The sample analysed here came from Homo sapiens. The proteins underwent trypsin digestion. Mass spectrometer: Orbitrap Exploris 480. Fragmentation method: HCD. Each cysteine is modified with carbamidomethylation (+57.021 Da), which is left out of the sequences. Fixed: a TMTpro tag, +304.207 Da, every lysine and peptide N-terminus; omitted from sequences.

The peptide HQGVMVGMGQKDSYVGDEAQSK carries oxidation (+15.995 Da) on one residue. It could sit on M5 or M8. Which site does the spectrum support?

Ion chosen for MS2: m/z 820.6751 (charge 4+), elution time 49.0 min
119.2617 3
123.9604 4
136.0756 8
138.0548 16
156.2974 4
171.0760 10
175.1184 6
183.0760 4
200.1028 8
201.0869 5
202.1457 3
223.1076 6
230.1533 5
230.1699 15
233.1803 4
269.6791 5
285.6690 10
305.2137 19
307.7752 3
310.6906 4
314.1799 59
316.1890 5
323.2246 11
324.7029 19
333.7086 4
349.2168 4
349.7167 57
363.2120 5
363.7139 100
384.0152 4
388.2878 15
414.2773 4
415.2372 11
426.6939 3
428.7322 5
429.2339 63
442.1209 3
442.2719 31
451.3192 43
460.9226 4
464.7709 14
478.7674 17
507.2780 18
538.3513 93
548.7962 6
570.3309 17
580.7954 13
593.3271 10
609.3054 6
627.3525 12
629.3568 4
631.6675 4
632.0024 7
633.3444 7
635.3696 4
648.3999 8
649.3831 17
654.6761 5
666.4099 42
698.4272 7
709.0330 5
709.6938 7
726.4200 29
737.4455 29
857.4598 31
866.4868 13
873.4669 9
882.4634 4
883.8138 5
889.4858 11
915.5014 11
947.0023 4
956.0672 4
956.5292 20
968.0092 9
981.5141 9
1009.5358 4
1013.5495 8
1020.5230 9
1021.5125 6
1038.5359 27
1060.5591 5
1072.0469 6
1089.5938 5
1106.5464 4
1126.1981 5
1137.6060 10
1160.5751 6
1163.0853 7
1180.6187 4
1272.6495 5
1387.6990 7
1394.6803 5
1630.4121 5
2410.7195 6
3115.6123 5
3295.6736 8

Site: M8. Peptide: HQGVMVGM[+15.9949]GQKDSYVGDEAQSK. The signal assigned to b5^2 at 429.2339, b5 at 857.4598 and b6 at 956.5292 is compatible with M8 and not with M5.

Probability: 99%
Peak assignments:
* 451.3192 = y1
* 538.3513 = y2
* 269.6791 = y2^2
* 666.4099 = y3
* 333.7086 = y3^2
* 737.4455 = y4
* 866.4868 = y5
* 981.5141 = y6
* 1038.5359 = y7
* 1137.6060 = y8
* 1387.6990 = y10
* 968.0092 = y12^2
* 1060.5591 = y14^2
* 442.2719 = b1
* 570.3309 = b2
* 285.6690 = b2^2
* 627.3525 = b3
* 314.1799 = b3^2
* 726.4200 = b4
* 363.7139 = b4^2
* 857.4598 = b5
* 429.2339 = b5^2
* 956.5292 = b6
* 478.7674 = b6^2
* 1013.5495 = b7
* 507.2780 = b7^2
* 1160.5751 = b8
* 580.7954 = b8^2
* 609.3054 = b9^2
* 889.4858 = b11^2
* 593.3271 = b11^3
* 947.0023 = b12^2
* 631.6675 = b12^3
* 1072.0469 = b14^2
* 648.3999 = y3-H2O
* 649.3831 = y3-NH3
* 324.7029 = y3-H2O^2
* 1020.5230 = y7-H2O
* 1021.5125 = y7-NH3
* 414.2773 = a1
* 698.4272 = a4
* 183.0760 = internal-EA-H2O
* 200.1028 = internal-AQ
* 201.0869 = internal-EA
* 635.3696 = internal-KDS
* 136.0756 = imm(Y)
* 305.2137 = tag ion
* 632.0024 = b12^3 isotope